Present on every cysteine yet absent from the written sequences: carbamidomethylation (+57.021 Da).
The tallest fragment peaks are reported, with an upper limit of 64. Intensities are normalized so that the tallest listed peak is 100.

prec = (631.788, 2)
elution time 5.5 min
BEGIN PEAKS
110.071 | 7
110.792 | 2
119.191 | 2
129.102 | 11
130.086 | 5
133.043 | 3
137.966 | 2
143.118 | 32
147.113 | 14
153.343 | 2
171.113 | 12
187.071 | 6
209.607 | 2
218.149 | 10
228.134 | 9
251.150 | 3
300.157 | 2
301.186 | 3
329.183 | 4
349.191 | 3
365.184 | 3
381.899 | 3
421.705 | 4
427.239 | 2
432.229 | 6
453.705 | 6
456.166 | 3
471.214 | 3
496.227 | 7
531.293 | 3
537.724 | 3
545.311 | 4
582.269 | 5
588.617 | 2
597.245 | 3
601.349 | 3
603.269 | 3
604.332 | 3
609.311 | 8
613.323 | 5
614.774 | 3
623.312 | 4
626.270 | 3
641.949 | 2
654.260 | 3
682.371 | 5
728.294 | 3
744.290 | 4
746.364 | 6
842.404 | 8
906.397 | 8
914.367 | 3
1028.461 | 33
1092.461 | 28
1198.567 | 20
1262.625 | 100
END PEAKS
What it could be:
1) GLGECHLM[Oxidation]MAK: toss-up, 55%
2) GLGECHLMM[Oxidation]AK: toss-up, 40%
These differ only in where the modification sits.
Neutral mass: 1261.561 Da
What each peak is for the leading candidate:
110.071 → H immonium
129.102 → y1-H2O
130.086 → y1-NH3
133.043 → C(cam) immonium
143.118 → a2
147.113 → y1
171.113 → b2
218.149 → y2
228.134 → b3
300.157 → internal LGE
349.191 → y3
421.705 → y7-CH4SO^2+
432.229 → y4-CH4SO
453.705 → y7^2+
496.227 → y4
537.724 → y9-H2O^2+
545.311 → y5-CH4SO
603.269 → y10^2+
609.311 → y5
626.270 → a6
654.260 → b6
682.371 → y6-CH4SO
746.364 → y6
842.404 → y7-CH4SO
906.397 → y7
1028.461 → y9-CH4SO
1092.461 → y9

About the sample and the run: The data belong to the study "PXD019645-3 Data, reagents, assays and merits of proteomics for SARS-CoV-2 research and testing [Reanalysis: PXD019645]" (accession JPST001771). Conditions of this sample: material: cells. Proteolytic enzyme: trypsin. Acquisition was done on Orbitrap Fusion Lumos.